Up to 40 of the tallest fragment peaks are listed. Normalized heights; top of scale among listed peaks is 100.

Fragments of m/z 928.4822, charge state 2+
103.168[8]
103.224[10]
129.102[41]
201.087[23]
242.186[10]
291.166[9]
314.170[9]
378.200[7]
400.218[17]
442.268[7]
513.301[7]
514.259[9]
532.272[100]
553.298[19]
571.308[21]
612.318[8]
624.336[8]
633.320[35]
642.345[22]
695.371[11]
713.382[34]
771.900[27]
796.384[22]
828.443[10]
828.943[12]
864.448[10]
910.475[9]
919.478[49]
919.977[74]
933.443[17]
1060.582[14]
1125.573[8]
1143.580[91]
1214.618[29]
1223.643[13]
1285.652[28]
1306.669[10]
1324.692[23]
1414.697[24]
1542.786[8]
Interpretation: EAIKEAAPLHYTPGSSGK (99%)
Formula: C82H130N22O27; Calculated mass: 1854.9476 Da; Precursor mass error: +1.2 ppm; Explained intensity: 95%; Bonds covered: 12 of 17; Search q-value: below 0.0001; From protein: Uncharacterized protein (Amuc_1936, B2UNN3); Species: Akkermansia muciniphila; Residues the ladder does not order: E1-A2, P8-L9, P13-G14, S16-K18
Ion assignments:
291.166  y3
378.200  y4
532.272  y6
633.320  y7
796.384  y8
933.443  y9
1143.580  y11
1214.618  y12
1285.652  y13
1414.697  y14
1542.786  y15
771.900  y15²⁺
828.443  y16²⁺
201.087  b2
314.170  b3
442.268  b4
571.308  b5
642.345  b6
713.382  b7
1060.582  b10
1223.643  b11
1324.692  b12
129.102  y1-H2O
514.259  y6-H2O
1125.573  y11-H2O
553.298  b5-H2O
624.336  b6-H2O
695.371  b7-H2O
1306.669  b12-H2O
919.478  precursor-H2O²⁺
242.186  internal-IK
400.218  internal-KEAA
612.318  internal-PLHYT
828.943  y16²⁺+i
919.977  precursor-H2O²⁺+i

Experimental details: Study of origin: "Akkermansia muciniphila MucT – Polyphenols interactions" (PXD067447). The sample material stems from Akkermansia muciniphila ATCC BAA-835. Recorded for this sample: strain: MucT (ATCC BAA-835); material: cells; medium: basal medium; treatment: vehicle control; time: 12 h. Protein digestion was performed with trypsin. MS instrument: Orbitrap Exploris 480 | fragmentation: HCD.